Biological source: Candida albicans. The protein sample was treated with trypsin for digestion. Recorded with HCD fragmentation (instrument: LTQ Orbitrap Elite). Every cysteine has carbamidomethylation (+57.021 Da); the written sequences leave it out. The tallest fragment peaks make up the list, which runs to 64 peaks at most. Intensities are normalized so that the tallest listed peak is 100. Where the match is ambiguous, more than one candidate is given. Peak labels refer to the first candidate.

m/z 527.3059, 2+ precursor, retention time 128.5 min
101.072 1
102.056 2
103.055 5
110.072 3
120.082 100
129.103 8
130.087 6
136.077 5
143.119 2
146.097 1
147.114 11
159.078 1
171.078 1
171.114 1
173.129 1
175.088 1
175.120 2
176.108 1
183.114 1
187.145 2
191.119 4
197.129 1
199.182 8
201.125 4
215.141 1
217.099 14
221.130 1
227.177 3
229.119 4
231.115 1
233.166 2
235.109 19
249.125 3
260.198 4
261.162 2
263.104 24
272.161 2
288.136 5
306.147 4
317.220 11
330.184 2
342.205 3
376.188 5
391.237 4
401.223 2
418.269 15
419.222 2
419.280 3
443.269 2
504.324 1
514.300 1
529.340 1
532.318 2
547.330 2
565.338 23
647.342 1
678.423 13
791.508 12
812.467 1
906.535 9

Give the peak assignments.
mz,ion
147.114,y1
260.198,y2
317.220,y3
418.269,y4
565.338,y5
678.423,y6
791.508,y7
906.535,y8
263.104,b2
376.188,b3
129.103,y1-H2O
130.087,y1-NH3
201.125,y4-NH3++
547.330,y5-H2O
235.109,a2
143.119,internal-GL-CO
159.078,internal-TG
171.114,internal-GL
199.182,internal-LI-CO
221.130,internal-FT-CO
227.177,internal-LI
229.119,internal-DL
231.115,internal-FT-H2O
233.166,internal-IF-CO
249.125,internal-FT
261.162,internal-IF
272.161,internal-TGL
288.136,internal-FTG-H2O
306.147,internal-FTG
342.205,internal-DLI
120.082,imm(F)

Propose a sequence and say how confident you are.
FDLIFTGLK
Confidence: secure

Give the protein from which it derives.
non-specific serine/threonine protein kinase (RIM15, A0A1D8PQP3), residues 1850 to 1858.

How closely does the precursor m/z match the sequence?
The theoretical value, m/z 527.3026, yields a relative error of +6.3 ppm.

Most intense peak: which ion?
Assignment for m/z 120.082: imm(F), i.e. the immonium ion of phenylalanine.

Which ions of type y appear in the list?
y1, y2, y3, y4, y5, y6, y7 and y8.